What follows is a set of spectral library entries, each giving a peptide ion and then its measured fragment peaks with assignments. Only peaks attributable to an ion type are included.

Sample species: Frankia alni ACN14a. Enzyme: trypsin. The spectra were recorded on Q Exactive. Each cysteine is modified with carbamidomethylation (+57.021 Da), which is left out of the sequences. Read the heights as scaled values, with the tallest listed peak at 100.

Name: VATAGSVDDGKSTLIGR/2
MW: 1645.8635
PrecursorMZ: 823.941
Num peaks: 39
143.118 23 a2
145.097 10 int. AT-CO
155.081 4 int. AT-H2O
171.113 40 b2
173.092 17 int. AT
175.119 35 y1
230.113 4 int. TAG
232.141 39 y2
254.150 36 b3-H2O
272.161 37 b3
301.150 9 int. DGK
325.187 23 b4-H2O
345.225 20 y3
382.209 5 b5-H2O
458.310 6 y4
469.239 22 b6-H2O
487.251 4 b6
531.280 5 y10++
559.352 6 y5
568.305 6 b7-H2O
580.817 6 y11++
624.334 16 y12++
646.387 32 y6
652.843 46 y13++
688.362 51 y14++
729.878 18 y15-H2O++
738.886 78 y15++
765.402 4 y16-H2O++
765.903 5 y16-H2O++ isotope
814.938 26 p-H2O++
831.505 65 y8
946.532 47 y9
1043.551 5 y10-H2O
1061.557 100 y10
1160.626 42 y11
1247.667 40 y12
1304.680 86 y13
1375.721 37 y14
1476.775 11 y15
Confidence: near certain

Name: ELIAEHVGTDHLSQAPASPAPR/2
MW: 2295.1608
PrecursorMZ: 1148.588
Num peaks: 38
175.119 5 y1
243.134 11 b2
255.145 4 y2-NH3
272.171 55 y2
356.219 5 b3
440.262 23 y4
527.292 6 y5
556.298 5 b5
665.362 10 a6
675.344 6 b6-H2O
693.359 44 b6
695.385 45 y7
764.432 6 a7
766.421 23 y8
792.428 37 b7
802.421 6 y16++
870.945 44 y17++
894.476 5 y9
926.454 6 y18-H2O++
935.465 13 y18++
970.982 19 y19++
981.510 27 y10
1027.525 12 y20++
1047.509 5 b10-H2O
1065.524 22 b10
1084.076 6 y21++
1094.598 17 y11
1139.587 87 p-H2O++
1202.587 5 b11
1231.655 55 y12
1315.677 10 b12
1346.679 17 y13
1447.727 12 y14
1486.745 4 y15-H2O
1504.752 100 y15
1601.806 15 b15
1603.823 33 y16
1740.880 16 y17
Confidence: near certain

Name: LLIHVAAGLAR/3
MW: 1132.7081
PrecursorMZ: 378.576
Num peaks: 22
86.097 100 imm. L/I
110.072 18 imm. H
112.087 3 imm. R-NH3
158.092 3 y1-NH3
175.119 20 y1
199.180 20 a2
209.140 7 int. HV-CO
223.155 3 int. IH-CO
227.175 2 b2
237.135 8 int. HV
246.156 6 y2
251.151 14 int. IH
350.220 5 int. IHV
364.234 7 int. LIH
397.735 23 y8++
416.262 14 y4
454.277 2 y9++
477.314 3 b4
487.298 10 y5
558.336 25 y6
657.406 24 y7
794.457 4 y8
Confidence: near certain

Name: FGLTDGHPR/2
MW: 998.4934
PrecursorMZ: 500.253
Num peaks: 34
70.066 8 imm. P
74.061 2 imm. T
86.097 100 imm. L/I
110.072 19 imm. H
112.088 4 imm. R-NH3
120.081 84 imm. F
143.118 16 int. GL-CO
158.093 3 y1-NH3
171.113 8 int. GL
175.119 20 y1
177.102 14 a2
187.145 6 int. LT-CO
205.098 37 b2
215.139 6 int. LT
255.145 6 y2-NH3
272.172 40 y2
291.145 4 y5++
310.115 2 int. DGH
318.181 7 b3
332.662 6 y6-H2O++
341.667 17 y6++
389.203 5 y7-H2O++
398.208 8 y7++
409.227 10 y3
411.165 4 int. TDGH
417.715 7 y8-H2O++
426.719 9 y8++
466.252 54 y4
491.250 4 p-H2O++
581.279 40 y5
664.320 3 y6-H2O
682.327 71 y6
795.413 11 y7
852.431 22 y8
Confidence: near certain

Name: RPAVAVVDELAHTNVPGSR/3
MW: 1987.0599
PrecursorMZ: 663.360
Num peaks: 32
143.118 26 int. AV-CO
157.109 15 y1-H2O
171.113 23 int. AV
175.119 44 y1
199.145 14 int. VV
209.104 11 int. AH
245.078 10 int. DE
399.200 13 y4-NH3
416.225 55 y4
425.220 38 y8-H2O++
434.225 50 y8++
460.738 14 b9-NH3++
469.257 17 b9++
495.308 12 b5
515.295 12 y5
594.375 26 b6
629.336 51 y6
657.357 59 p-H2O+++
680.372 13 b13++
693.447 13 b7
728.387 13 b14-H2O++
730.384 100 y7
737.405 10 b14++
737.904 10 b14++ isotope
786.937 12 b15++
808.470 58 b8
867.445 52 y8
909.520 10 a9
937.510 69 b9
1050.595 20 b10
1093.642 25 a11
1121.632 80 b11
Confidence: near certain